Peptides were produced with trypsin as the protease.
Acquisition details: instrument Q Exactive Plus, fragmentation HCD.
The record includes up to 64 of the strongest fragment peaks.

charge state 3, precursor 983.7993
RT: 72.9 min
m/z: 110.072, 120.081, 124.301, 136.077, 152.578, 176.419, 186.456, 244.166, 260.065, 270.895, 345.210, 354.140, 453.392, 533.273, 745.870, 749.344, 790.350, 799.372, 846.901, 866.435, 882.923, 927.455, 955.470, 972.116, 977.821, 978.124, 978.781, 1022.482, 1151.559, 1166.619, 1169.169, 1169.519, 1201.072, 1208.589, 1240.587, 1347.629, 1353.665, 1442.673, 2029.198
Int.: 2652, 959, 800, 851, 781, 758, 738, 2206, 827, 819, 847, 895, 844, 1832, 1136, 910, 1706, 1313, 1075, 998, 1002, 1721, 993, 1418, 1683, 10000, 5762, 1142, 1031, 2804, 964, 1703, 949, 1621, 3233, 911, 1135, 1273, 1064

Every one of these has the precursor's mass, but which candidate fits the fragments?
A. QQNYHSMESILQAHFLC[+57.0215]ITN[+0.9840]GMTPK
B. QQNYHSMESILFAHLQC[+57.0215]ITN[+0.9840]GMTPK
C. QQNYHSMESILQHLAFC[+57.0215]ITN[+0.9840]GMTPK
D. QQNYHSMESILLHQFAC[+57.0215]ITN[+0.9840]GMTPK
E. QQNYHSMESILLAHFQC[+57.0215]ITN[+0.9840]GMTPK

Chosen: C (QQNYHSMESILQHLAFC[+57.0215]ITN[+0.9840]GMTPK). In terms of matched b and y ions, the counts are 9 for A, 8 for B, 12 for C, 9 for D and 8 for E.

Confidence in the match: 0.98
Labelled peaks: y_2 244.166, y_3 345.210, y_5 533.273, y_7 749.344, y_9 1022.482, y_10 1169.519, y_11 1240.587, y_12 1353.665, y_13²⁺ 745.870, y_15²⁺ 866.435, y_21²⁺ 1208.589, b_19²⁺ 1151.559, b_3-NH3 354.140, b_12-NH3 1442.673, b_13-NH3²⁺ 790.350, b_14-NH3²⁺ 846.901, b_16-H2O²⁺ 955.470, prec-NH3³⁺ 978.124, imm(H) 110.072, imm(F) 120.081, imm(Y) 136.077